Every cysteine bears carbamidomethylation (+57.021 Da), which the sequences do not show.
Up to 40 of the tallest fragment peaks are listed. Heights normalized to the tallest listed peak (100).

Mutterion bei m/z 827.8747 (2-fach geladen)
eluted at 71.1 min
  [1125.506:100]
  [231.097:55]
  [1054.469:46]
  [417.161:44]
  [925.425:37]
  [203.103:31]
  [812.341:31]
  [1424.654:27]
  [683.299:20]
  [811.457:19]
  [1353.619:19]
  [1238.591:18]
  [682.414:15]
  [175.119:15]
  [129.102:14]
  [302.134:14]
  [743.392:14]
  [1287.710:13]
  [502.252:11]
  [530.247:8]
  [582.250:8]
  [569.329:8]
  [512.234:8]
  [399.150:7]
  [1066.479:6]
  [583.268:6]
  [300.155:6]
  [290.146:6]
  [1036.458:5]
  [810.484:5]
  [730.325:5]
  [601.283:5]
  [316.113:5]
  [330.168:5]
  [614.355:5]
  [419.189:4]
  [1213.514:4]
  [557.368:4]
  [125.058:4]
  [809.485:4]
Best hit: TEADIAELETYEDR [99%]
Chemical formula: C69H107N17O30
Monoisotopic mass: 1653.7370 Da
Precursor error: -1.3 ppm
Share of listed intensity explained: 82%
Backbone bonds with an ion: 12 of 13
Order taken from the database: T1-E2
Peak identities: 175.119 y1 +R, 290.146 y2 +D, 419.189 y3 +E, 582.250 y4 +Y, 683.299 y5 +T, 812.341 y6 +E, 925.425 y7 +L, 1054.469 y8 +E, 1125.506 y9 +A, 1238.591 y10 +I, 1353.619 y11 +D, 1424.654 y12 +A, 231.097 b2 +TE, 302.134 b3 +A, 417.161 b4 +D, 530.247 b5 +I, 601.283 b6 +A, 730.325 b7 +E, 1036.458 y8-H2O, 399.150 b4-H2O, 512.234 b5-H2O, 583.268 b6-H2O, 203.103 a2, 502.252 a5, 300.155 internal ADI, 316.113 internal EAD

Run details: Digest: trypsin. These are HCD spectra acquired on Orbitrap Exploris 480.